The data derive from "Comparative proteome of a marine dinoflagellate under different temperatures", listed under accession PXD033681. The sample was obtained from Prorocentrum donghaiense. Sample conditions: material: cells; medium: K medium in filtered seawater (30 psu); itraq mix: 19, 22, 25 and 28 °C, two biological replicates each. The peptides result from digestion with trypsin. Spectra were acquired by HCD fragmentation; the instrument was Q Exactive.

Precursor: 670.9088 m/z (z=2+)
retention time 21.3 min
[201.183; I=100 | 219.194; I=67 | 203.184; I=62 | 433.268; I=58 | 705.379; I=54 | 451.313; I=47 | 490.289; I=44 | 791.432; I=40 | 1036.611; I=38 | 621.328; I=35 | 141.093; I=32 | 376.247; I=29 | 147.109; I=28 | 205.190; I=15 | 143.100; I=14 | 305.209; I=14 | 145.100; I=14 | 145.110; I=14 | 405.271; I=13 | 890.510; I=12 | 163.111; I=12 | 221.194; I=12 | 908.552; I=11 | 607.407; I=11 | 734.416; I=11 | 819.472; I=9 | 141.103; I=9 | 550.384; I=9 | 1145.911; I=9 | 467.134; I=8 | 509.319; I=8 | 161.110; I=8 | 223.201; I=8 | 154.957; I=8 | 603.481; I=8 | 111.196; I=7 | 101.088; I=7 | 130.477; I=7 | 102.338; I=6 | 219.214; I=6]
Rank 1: [iTRAQ8plex]-QGMLGVK[iTRAQ8plex] 99%
Mods: an iTRAQ 8-plex tag on the N-terminus and an iTRAQ 8-plex tag on K7
Calculated mass: 1339.8107 Da
Bonds covered: 6 of 6
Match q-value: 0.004
Stretches of unproven order: none
Interpreted peaks: 451.313 -> y1 +K[iTRAQ8plex], 550.384 -> y2 +V, 607.407 -> y3 +G, 908.552 -> y6 +GML, 433.268 -> b1 +[iTRAQ8plex]-Q, 490.289 -> b2 +G, 621.328 -> b3 +M, 734.416 -> b4 +L, 791.432 -> b5 +G, 890.510 -> b6 +V, 405.271 -> a1, 305.209 -> tag ion